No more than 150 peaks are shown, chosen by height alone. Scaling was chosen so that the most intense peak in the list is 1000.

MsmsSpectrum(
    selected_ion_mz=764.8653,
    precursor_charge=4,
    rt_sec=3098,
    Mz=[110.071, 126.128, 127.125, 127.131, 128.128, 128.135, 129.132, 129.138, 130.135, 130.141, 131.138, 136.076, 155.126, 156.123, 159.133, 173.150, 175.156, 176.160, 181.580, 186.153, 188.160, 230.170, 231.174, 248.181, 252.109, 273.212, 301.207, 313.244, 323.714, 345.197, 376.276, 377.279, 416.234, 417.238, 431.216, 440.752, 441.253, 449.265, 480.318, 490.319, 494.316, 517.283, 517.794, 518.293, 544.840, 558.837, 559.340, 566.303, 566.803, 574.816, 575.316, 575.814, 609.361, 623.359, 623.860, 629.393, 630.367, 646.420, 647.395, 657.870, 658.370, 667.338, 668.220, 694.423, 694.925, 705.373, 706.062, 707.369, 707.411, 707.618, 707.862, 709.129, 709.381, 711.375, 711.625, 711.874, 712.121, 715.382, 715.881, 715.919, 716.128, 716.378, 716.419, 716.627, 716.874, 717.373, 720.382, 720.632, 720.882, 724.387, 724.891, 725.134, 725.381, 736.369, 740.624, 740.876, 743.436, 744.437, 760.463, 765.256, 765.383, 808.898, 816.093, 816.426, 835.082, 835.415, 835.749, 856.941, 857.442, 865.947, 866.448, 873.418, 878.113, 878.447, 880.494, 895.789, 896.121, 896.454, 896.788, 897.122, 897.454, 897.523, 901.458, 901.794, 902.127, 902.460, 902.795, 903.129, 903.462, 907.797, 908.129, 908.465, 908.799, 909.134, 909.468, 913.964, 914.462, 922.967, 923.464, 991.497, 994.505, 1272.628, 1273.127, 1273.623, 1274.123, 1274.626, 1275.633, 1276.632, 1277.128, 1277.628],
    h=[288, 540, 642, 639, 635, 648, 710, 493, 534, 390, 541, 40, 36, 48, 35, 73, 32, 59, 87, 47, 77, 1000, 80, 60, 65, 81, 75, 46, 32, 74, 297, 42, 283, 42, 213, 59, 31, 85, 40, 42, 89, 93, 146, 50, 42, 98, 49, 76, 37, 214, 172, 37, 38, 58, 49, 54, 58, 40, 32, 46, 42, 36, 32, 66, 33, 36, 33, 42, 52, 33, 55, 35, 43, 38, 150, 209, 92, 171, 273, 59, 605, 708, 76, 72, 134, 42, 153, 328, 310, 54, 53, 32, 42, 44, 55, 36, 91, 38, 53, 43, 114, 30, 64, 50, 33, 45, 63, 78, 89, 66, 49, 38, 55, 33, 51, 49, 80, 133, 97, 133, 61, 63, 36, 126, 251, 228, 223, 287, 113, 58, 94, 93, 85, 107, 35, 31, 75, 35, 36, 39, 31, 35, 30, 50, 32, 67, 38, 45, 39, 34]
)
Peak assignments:
mz,ion
376.28,y1 +K[TMT6plex]
646.42,y3 +NR
323.71,y3^2
760.46,y4 +N
897.52,y5 +H
449.27,y5^2
517.79,y6^2 +H
574.82,y7^2 +N
301.21,b1 +[TMT6plex]-A
416.23,b2 +D
517.28,b3 +T
630.37,b4 +L
494.32,b5^2 +K[TMT6plex]
558.84,b6^2 +E
623.36,b7^2 +E
629.39,y3-17
743.44,y4-17
880.49,y5-17
440.75,y5-17^2
566.30,y7-17^2
716.38,y10-98^2
657.87,b8-98^2
715.38,b9-98^2
273.21,a1
110.07,imm(H)
230.17,tag ion
126.13,reporter ion
127.13,reporter ion
127.13,reporter ion
128.13,reporter ion
128.14,reporter ion
129.13,reporter ion
129.14,reporter ion
130.14,reporter ion
130.14,reporter ion
131.14,reporter ion
231.17,tag ion+i
377.28,y1+i
417.24,b2+i
441.25,y5-17^2+i
518.29,y6^2+i
559.34,b6^2+i
566.80,y7-17^2+i
575.32,y7^2+i
575.81,y7^2+2i
623.86,b7^2+i
658.37,b8-98^2+i
715.88,b9-98^2+i
716.87,y10-98^2+i
717.37,y10-98^2+2i
744.44,y4-17+i
Peptide call: [TMT6plex]-ADTLK[TMT6plex]EES[Phospho]DVS[Phospho]DNHHNNRK[TMT6plex]
Assignment confidence: confident, 99%
PTMs: a TMT 6/10/11-plex tag on the N-terminus, a TMT 6/10/11-plex tag on K5, phosphorylation on S8, phosphorylation on S11 and a TMT 6/10/11-plex tag on K19
Elemental formula: C112[13C]12H203N34[15N]3O48P2
Mass error: -1.6 ppm
Share of listed intensity explained: 59%
Bond coverage: 13 of 18
Protein: Splicing factor 1 (PF3D7_1321700, Q8IE99)
Position in protein: 165-183
Taxon: Plasmodium falciparum
Neutral mass: 3055.432 Da
Residues the ladder does not order: S8-D12, N17-R18

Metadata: Species sampled: Plasmodium falciparum 3D7. Experimental condition: strain: 3D7 DiCre PP7-HA:loxP; material: schizonts (saponin-lysed parasite pellet); medium: RPMI 1640 with Albumax II in human erythrocytes; extract: SMOAC phosphopeptide enrichment, basic reversed-phase fractionation; tmt channels: vehicle (DMSO) vs rapamycin-induced PP7 disruption, 5 each; fraction: fraction 4. Proteins were digested with trypsin. Data were collected with HCD fragmentation on Orbitrap Eclipse.